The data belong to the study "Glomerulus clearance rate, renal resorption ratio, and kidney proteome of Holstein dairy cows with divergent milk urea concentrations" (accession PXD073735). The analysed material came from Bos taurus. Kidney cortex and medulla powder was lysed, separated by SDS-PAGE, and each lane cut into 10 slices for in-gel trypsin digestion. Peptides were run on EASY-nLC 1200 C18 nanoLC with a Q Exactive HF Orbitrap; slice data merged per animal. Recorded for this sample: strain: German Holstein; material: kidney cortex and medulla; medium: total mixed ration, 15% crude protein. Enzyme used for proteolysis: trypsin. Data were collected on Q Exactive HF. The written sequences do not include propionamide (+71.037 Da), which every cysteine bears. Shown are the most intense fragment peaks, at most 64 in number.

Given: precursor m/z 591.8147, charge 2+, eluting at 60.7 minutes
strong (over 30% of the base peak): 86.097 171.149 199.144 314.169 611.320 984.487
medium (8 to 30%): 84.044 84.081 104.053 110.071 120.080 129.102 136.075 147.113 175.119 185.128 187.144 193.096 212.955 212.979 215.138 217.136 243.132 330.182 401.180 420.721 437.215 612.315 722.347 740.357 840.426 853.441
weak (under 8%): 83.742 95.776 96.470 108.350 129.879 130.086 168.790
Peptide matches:
1. VVMIEPGYFK [confident, 99%]
Modifications: none
Molecular formula: C57H87N11O14S
Theoretical neutral mass: 1181.6155 Da
Intensity explained: 66%
Cleavages seen: 5 of 9
Annotation:
84.044  imm(E-H2O)
84.081  imm(K-NH3)
86.097  imm(L/I)
104.053  imm(M)
120.080  imm(F)
129.102  y_1-H2O
130.086  y_1-NH3
136.075  imm(Y)
147.113  y_1
171.149  a_2
199.144  b_2
215.138  int. IE-CO
243.132  int. IE
330.182  b_3
611.320  y_5
722.347  y_6-H2O
740.357  y_6
853.441  y_7
984.487  y_8